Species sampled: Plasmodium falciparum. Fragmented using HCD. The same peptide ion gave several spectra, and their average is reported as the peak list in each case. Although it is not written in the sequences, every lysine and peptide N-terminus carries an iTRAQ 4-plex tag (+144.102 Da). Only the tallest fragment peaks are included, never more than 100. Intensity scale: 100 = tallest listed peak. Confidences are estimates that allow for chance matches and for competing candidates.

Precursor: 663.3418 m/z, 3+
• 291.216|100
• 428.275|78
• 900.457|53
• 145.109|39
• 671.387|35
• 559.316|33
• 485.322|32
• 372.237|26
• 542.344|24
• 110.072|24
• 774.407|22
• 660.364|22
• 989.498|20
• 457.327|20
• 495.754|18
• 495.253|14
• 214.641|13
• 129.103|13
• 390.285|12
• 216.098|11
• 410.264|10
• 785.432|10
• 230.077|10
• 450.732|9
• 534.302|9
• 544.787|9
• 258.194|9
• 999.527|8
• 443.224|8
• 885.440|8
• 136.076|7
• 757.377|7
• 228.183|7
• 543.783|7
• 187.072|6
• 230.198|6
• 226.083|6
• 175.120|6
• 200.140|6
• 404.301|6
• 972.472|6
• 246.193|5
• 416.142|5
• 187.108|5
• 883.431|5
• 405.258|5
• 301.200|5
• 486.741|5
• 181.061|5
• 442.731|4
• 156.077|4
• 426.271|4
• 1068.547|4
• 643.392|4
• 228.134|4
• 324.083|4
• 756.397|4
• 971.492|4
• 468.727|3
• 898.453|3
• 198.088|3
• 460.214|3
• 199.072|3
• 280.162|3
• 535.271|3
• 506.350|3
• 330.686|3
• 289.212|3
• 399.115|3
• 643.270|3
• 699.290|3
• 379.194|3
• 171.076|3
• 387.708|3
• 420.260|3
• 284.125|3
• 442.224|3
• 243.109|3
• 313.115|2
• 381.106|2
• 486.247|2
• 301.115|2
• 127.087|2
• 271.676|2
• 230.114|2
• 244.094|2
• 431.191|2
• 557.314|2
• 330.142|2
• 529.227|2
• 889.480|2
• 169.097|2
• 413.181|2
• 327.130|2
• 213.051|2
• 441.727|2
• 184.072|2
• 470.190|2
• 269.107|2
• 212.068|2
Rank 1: INLGENDVSQNTMHK
ID confidence: near certain
Modifications: only the fixed ones; Monoisotopic mass: 1987.0037 Da; Matched intensity: 79%; Bonds covered: 13 of 14
Identified fragments: 291.216: y1 | 428.275: y2 | 900.457: b7 | 145.109: whole tag | 671.387: b5 | 559.316: y3 | 485.322: b3 | 372.237: b2 | 542.344: b4 | 110.072: imm H | 774.407: y5 | 660.364: y4 | 989.498: y7 | 457.327: a3 | 495.253: y7^2 | 214.641: y2^2 | 216.098: internal SQ | 410.264: y2-H2O | 785.432: b6 | 230.077: internal ND | 544.787: y8^2 | 258.194: b1 | 999.527: b8 | 443.224: y6-NH3^2 | 885.440: y6-NH3 | 757.377: y5-NH3 | 187.072: internal GE | 230.198: a1 | 226.083: internal EN-H2O | 200.140: internal NL-CO | 972.472: y7-NH3 | 416.142: internal GEND | 187.108: internal VS | 883.431: b7-NH3 | 486.741: y7-NH3^2 | 442.731: y6-H2O^2 | 1068.547: b9-H2O | 643.392: a5 | 228.134: internal NL | 756.397: y5-H2O | 971.492: y7-H2O | 198.088: internal SQ-H2O | 280.162: y3^2 | 330.686: y4^2 | 379.194: y5-NH3^2 | 387.708: y5^2 | 243.109: internal QN | 486.247: y7-H2O^2 | 301.115: internal GEN | 244.094: internal EN | 431.191: internal SQNT | 330.142: internal SQN | 169.097: internal VS-H2O | 269.107: internal MH